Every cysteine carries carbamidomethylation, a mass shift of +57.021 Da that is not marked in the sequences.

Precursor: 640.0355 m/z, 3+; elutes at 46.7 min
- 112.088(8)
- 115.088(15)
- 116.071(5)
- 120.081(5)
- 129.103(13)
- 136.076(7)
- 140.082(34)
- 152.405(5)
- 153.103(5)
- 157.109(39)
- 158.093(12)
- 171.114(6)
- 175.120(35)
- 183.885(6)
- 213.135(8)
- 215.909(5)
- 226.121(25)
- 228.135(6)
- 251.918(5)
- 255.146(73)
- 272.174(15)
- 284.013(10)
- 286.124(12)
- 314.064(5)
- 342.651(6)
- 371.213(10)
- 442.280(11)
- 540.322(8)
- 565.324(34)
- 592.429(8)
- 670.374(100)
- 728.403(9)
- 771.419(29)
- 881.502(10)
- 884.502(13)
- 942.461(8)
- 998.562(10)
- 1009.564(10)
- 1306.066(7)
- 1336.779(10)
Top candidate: RTPARPQLNLTPMGLPR [99%]
Modifications: none; Monoisotopic mass: 1917.0731 Da; Explained intensity: 68%; Bonds covered: 8 of 16; Protein match: Proline-rich protein 14 (PRR14, Q9BWN1); Organism: Homo sapiens; Residues whose order the peaks leave open: T2-L8, P12-M13, G14-L15
Annotation:
175.120,y1
272.174,y2
442.280,y4
670.374,y6
771.419,y7
884.502,y8
998.562,y9
881.502,y16^2
157.109,y1-H2O
158.093,y1-NH3
255.146,y2-NH3
565.324,b5-NH3
171.114,internal GL
226.121,internal PQ
228.135,internal LN
286.124,internal PMG
112.088,R-NH3 immonium

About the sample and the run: The specimen is from Homo sapiens. Protein digestion was performed with trypsin. Peptide fragmentation: HCD.